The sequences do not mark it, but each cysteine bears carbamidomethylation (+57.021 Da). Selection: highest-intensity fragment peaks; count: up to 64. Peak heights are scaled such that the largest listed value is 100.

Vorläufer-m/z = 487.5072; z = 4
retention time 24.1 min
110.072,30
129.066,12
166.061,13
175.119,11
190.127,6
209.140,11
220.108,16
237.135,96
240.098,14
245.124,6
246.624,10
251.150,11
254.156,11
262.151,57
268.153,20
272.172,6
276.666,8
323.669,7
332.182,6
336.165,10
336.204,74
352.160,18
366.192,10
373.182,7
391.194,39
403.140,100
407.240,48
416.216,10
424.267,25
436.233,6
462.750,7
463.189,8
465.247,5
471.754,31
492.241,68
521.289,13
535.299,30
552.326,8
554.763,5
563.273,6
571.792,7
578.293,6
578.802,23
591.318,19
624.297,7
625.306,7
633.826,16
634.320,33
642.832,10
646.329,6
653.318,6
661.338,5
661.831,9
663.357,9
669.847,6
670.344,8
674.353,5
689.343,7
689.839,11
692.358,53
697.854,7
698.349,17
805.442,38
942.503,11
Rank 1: VHVAQQQDVHLTVTESR (confidence 0.99)
Elemental formula: C82H135N27O28; Calculated mass: 1945.9970 Da; Mass error: +1.4 ppm; Share of listed intensity explained: 72%; Bonds covered: 14 of 16; Measured neutral mass: 1946.000 Da
Peak annotations: 110.072 is imm. H, 175.119 is y1, 209.140 is a2, 237.135 is b2, 245.124 is y2-NH3, 246.624 is y4++, 251.150 is int(HL), 262.151 is y2, 268.153 is b5++, 323.669 is b6-NH3++, 332.182 is b6++, 336.204 is b3, 352.160 is int(DVH), 373.182 is y3-H2O, 391.194 is y3, 407.240 is b4, 436.233 is int(HVAQ), 462.750 is y8-H2O++, 465.247 is int(DVHL), 471.754 is y8++, 492.241 is y4, 521.289 is y9++, 535.299 is b5, 563.273 is b10-NH3++, 571.792 is b10++, 578.802 is y10++, 633.826 is y11-H2O++, 634.320 is y11-NH3++, 642.832 is y11++, 646.329 is b6-NH3, 663.357 is b6, 669.847 is b12-H2O++, 670.344 is b12-NH3++, 674.353 is y6-H2O, 692.358 is y6, 697.854 is y12-H2O++, 698.349 is y12-NH3++, 805.442 is y7, 942.503 is y8

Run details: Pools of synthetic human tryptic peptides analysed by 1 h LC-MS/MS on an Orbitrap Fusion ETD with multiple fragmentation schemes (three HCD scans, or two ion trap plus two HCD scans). Recorded for this sample: run type: standard. Fragmentation mode: HCD. The sample consists of synthetic peptides.